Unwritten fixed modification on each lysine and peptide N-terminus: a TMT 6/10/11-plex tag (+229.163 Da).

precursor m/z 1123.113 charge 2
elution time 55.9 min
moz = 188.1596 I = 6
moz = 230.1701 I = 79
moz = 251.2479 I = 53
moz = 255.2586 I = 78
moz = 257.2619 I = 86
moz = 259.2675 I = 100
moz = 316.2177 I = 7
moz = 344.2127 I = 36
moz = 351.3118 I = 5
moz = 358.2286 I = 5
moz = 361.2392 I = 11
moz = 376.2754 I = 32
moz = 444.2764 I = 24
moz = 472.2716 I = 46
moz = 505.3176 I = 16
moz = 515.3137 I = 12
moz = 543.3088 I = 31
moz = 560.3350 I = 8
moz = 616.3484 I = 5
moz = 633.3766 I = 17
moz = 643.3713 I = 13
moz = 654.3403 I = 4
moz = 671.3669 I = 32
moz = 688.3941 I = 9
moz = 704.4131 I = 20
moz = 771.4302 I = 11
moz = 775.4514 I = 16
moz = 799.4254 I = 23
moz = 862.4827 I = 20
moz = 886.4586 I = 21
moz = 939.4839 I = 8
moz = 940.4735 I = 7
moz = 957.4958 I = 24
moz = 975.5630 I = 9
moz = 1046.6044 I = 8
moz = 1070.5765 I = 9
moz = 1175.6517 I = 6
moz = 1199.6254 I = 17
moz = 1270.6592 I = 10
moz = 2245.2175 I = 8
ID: NQAQQSALEALSAAQEK, 99%
Calculated monoisotopic mass: 2244.2116 Da
Intensity explained: 61%
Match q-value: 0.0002
Ions assigned:
whole tag: 230.1701
a1+: 316.2177
b1+: 344.2127
y1+: 376.2754
a2+: 444.2764
b2+: 472.2716
y2+: 505.3176
a3+: 515.3137
b3+: 543.3088
y3-NH3+: 616.3484
y3+: 633.3766
a4+: 643.3713
b4-NH3+: 654.3403
b4+: 671.3669
y4+: 704.4131
a5+: 771.4302
y5+: 775.4514
b5+: 799.4254
y6+: 862.4827
b6+: 886.4586
b7-H2O+: 939.4839
b7-NH3+: 940.4735
b7+: 957.4958
y7+: 975.5630
y8+: 1046.6044
b8+: 1070.5765
y9+: 1175.6517
b9+: 1199.6254
b10+: 1270.6592
precursor+: 2245.2175

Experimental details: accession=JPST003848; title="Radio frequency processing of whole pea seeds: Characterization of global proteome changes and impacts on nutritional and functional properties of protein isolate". In terms of species, the sample is from Lathyrus oleraceus subsp. oleraceus. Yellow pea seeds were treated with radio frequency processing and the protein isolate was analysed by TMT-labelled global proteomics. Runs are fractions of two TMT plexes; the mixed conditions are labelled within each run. The sample: material: seed protein isolate. The protease here was trypsin. Data acquired on Q Exactive.